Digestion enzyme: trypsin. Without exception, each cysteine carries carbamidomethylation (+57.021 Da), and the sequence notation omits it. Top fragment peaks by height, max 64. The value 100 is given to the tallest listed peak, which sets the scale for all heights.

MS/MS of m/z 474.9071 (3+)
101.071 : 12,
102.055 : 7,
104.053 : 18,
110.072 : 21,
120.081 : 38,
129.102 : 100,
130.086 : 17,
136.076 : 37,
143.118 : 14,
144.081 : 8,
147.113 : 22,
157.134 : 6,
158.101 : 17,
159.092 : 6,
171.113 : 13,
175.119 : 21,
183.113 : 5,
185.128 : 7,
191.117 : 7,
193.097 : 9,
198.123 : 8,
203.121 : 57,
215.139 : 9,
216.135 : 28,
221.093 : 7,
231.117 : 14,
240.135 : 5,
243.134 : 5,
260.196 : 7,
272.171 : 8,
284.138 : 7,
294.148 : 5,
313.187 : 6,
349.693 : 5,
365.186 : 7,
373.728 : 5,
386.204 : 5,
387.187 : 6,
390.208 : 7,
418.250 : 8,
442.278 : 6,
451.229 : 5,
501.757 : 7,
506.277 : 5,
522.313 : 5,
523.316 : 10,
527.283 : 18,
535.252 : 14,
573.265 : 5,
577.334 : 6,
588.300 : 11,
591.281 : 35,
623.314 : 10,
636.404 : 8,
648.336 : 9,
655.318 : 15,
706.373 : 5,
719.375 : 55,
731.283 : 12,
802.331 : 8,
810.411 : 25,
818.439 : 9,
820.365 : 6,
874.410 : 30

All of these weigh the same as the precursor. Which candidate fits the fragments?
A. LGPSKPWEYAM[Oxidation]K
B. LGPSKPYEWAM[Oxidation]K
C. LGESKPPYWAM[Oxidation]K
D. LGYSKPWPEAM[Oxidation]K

Choose D, LGYSKPWPEAM[Oxidation]K.

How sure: 0.99
Peak assignments: 102.055 immonium E; 104.053 immonium M; 129.102 y1-H2O; 130.086 y1-NH3; 136.076 immonium Y; 143.118 a2; 147.113 y1; 159.092 immonium W; 171.113 b2; 294.148 y2; 313.187 internal SKP; 365.186 y3; 501.757 y8++; 527.283 y5-CH4SO; 573.265 y5-H2O; 591.281 y5; 623.314 y11-CH4SO++; 655.318 y11++; 810.411 y7-CH4SO; 874.410 y7